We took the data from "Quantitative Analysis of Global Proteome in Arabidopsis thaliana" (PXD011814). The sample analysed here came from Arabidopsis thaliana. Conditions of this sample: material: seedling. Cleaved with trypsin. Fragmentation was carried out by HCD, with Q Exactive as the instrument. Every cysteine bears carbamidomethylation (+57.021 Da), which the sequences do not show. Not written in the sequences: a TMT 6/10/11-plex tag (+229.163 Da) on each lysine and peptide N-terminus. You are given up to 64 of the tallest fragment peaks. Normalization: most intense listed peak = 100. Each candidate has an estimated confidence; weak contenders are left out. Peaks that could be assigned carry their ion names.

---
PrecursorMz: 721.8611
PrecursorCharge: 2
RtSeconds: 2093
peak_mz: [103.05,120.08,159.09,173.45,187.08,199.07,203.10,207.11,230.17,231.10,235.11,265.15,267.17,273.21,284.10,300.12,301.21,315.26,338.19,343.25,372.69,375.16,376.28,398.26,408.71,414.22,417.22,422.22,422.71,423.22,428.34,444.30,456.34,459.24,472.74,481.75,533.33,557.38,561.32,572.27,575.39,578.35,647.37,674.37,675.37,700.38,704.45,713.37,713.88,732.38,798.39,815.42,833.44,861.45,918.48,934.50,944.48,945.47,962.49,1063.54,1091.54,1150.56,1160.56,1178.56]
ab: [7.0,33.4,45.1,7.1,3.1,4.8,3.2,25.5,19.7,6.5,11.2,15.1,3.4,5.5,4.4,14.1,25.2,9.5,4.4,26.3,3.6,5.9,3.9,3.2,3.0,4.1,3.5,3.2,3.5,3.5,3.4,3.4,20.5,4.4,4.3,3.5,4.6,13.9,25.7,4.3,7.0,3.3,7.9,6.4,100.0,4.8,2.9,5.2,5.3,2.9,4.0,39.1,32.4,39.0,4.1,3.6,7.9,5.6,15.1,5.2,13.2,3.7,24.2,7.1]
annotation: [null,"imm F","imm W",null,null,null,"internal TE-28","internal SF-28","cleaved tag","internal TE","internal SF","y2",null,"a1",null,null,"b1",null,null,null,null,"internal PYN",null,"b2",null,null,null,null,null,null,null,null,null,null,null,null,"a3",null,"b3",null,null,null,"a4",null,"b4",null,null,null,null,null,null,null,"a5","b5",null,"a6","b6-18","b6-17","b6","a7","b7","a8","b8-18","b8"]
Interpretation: APYNWTESFV (secure, 99%)
Formula: C66[13C]4H96N13[15N]O19
Error: -0.3 ppm
Intensity explained: 66%
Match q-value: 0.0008
From protein: Probable plastid-lipid-associated protein 11, chloroplastic (PAP11, O81304)
Protein positions: 203-212
Measured neutral mass: 1441.708 Da
Residues whose order the peaks leave open: F9-V10